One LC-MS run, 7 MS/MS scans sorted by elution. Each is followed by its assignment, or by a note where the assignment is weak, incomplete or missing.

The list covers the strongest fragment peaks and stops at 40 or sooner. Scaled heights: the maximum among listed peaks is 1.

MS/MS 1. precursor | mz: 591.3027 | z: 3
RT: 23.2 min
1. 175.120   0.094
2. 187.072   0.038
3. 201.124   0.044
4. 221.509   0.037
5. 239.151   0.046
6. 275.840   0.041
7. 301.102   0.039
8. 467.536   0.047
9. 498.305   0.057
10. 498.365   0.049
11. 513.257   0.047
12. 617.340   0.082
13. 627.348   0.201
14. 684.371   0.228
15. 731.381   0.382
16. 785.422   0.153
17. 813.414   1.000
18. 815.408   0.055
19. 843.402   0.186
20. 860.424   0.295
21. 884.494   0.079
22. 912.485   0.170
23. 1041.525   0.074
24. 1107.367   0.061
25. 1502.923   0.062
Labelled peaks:
ion	m/z
y1	175.120
y4	617.340
y5	731.381
y6	860.424
b4	498.305
b5	627.348
b6	684.371
b7	813.414
b8	912.485
b9	1041.525
y6-NH3	843.402
b2-NH3	239.151
a7	785.422
int. EG	187.072
Proposed peptide: VRELEGEVENEQK[Carbamidomethyl]R, probability 35%; or VRELEGEVENE[Carbamidomethyl]QKR, probability 35%
Localization is not certain.
Measured neutral mass: 1770.886 Da

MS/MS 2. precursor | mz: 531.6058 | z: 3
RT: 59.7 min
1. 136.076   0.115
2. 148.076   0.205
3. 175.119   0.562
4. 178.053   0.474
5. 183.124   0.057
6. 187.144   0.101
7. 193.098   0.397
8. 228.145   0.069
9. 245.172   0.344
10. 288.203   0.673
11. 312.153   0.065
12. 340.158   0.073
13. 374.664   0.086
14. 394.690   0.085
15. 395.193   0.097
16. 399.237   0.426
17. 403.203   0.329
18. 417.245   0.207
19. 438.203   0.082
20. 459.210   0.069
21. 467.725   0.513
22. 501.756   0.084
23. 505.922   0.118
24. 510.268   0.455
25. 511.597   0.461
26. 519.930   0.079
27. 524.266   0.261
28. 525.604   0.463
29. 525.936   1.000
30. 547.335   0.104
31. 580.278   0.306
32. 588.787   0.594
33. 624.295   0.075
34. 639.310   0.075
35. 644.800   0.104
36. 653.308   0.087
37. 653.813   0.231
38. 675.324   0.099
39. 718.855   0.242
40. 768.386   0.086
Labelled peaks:
ion	m/z
y1	175.119
y2	288.203
y3	417.245
y12(2+)	718.855
b2	228.145
b8(2+)	467.725
b9(2+)	524.266
b10(2+)	588.787
b11(2+)	653.308
y3-H2O	399.237
b8-NH3(2+)	459.210
b10-NH3(2+)	580.278
b11-NH3(2+)	644.800
precursor-H2O(3+)	525.604
precursor-NH3(3+)	525.936
Proposed peptide: RANLLQAEIEELR with a calcium ion in place of two protons (+37.947 Da); the site is not settled, probability 90%
Measured neutral mass: 1591.796 Da

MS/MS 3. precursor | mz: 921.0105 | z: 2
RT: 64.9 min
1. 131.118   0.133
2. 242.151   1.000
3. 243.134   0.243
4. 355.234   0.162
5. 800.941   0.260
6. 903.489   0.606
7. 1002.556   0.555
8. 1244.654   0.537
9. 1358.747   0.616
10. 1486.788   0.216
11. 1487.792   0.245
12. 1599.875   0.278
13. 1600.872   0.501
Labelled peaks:
ion	m/z
y7	903.489
y8	1002.556
y10	1244.654
y12	1486.788
y13	1599.875
b2	242.151
b3	355.234
int. LE	243.134
y12 13C	1487.792
y13 13C	1600.872
Proposed peptide: IQLELNQVK[Formyl]SEIDRK, probability 35%
Measured neutral mass: 1840.006 Da

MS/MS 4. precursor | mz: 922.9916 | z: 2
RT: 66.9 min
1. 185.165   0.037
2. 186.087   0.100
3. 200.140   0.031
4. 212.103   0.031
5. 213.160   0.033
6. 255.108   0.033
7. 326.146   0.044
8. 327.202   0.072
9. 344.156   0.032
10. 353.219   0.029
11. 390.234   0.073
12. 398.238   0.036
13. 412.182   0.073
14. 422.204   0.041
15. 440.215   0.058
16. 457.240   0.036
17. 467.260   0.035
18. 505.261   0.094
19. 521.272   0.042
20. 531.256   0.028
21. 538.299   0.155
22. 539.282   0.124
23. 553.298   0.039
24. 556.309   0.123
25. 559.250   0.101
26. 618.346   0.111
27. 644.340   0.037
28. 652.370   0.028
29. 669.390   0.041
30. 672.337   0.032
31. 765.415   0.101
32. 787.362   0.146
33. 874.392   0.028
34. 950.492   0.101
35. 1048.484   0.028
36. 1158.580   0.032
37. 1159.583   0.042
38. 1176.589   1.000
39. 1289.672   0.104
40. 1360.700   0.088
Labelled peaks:
ion	m/z
y3	390.234
y4	505.261
y5	618.346
y6	765.415
y8	950.492
y10	1176.589
y11	1289.672
y12	1360.700
b2	213.160
b3	327.202
b4	398.238
b6	556.309
b7	669.390
y10-H2O	1158.580
b5-H2O	467.260
b6-H2O	538.299
b6-NH3	539.282
b7-NH3	652.370
a2	185.165
int. NA	186.087
int. NASA	344.156
int. PEGQ	412.182
int. PEGQF	559.250
int. PEGQFI	672.337
y10-H2O 13C	1159.583
Proposed peptide: VLNASAIPEGQFIDSK[Formyl]K, probability 85%
Precursor mass error: +0.4 ppm | Intensity explained: 81% | Measured neutral mass: 1843.969 Da | Order taken from the database: V1-L2, P8-E9, G10-Q11, S15-K17

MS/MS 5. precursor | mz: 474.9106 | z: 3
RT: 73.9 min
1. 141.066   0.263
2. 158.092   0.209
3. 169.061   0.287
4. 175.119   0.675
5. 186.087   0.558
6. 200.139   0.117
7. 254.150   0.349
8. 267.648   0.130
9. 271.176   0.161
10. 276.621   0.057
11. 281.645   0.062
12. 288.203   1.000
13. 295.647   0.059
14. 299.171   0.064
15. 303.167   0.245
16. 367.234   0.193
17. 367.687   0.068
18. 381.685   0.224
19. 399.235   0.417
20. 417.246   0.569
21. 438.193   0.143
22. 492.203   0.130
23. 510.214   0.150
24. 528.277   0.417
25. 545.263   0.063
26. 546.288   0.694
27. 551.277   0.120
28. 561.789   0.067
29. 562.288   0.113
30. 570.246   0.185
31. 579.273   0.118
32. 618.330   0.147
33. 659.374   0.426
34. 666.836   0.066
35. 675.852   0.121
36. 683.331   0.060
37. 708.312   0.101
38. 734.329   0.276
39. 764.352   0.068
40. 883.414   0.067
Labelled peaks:
ion	m/z
y1	175.119
y2	288.203
y3	417.246
y4	546.288
y5	659.374
y7	883.414
b2	186.087
b3	299.171
b7	764.352
y3-H2O	399.235
y4-H2O	528.277
b2-NH3	169.061
a2	158.092
a3	271.176
Proposed peptide: ANLLQAEIEELR, carrying an aluminium ion in place of three protons (+23.958 Da) at an undetermined site, probability 90%
Measured neutral mass: 1421.710 Da

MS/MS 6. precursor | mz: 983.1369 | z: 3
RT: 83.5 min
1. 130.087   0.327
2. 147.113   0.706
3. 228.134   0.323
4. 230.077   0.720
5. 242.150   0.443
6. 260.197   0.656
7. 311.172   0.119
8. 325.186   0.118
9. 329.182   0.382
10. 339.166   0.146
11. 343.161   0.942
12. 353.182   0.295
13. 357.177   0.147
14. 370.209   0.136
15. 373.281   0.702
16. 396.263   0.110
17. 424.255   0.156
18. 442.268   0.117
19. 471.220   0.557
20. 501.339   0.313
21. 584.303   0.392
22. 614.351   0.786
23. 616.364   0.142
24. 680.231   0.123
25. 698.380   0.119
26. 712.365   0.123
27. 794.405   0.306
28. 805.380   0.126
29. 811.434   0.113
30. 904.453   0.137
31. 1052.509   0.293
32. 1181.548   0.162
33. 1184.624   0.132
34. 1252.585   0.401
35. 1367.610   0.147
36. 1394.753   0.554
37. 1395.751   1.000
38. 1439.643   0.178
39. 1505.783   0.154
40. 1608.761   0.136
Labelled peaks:
ion	m/z
y1	147.113
y2	260.197
y3	373.281
y4	501.339
y5	616.364
y8	1052.509
y9	1181.548
y10	1252.585
y11	1367.610
y14	1608.761
b2	230.077
b3	343.161
b4	471.220
b5	584.303
b6	712.365
b7	811.434
y1-NH3	130.087
b7-NH3	794.405
int. QV	228.134
int. LQ	242.150
int. DLQ	357.177
int. QLQ	370.209
Proposed peptide: NDLQLQVQAEAEGLADAEERC[Trioxidation]DQLIK, probability 85%
Precursor mass error: +0.4 ppm | Intensity explained: 63% | Measured neutral mass: 2946.389 Da | Order taken from the database: N1-D2, Q8-E12, G13-A15, E19-C21

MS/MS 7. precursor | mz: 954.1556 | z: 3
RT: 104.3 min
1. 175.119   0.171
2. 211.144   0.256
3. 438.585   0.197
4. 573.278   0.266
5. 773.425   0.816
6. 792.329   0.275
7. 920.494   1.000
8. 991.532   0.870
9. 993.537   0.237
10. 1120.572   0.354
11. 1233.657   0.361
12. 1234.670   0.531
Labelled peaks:
ion	m/z
y1	175.119
y7	773.425
y8	920.494
y9	991.532
y10	1120.572
y11	1233.657
int. PL	211.144
y11 13C	1234.670
Proposed peptide: M[Oxidation]QGTLEDQIISANPLLEAFGNAK[Formyl]TVR, probability 35%
Measured neutral mass: 2859.445 Da

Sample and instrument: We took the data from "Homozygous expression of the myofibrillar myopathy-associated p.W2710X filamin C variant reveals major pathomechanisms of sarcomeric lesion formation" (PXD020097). The origin of the sample is Mus musculus. The study examines homozygous knock-in mice carrying the myofibrillar myopathy-associated filamin C p.W2711X truncation to uncover mechanisms of sarcomeric lesion formation. Type I and type II fibers were laser-microdissected from soleus muscle of homozygous and wild-type mice and compared by label-free spectral-counting proteomics. Sample details: material: soleus muscle fiber sarcoplasm, laser-microdissected; extract: tryptic digest. The enzyme used for digestion was trypsin. MS used: Q Exactive.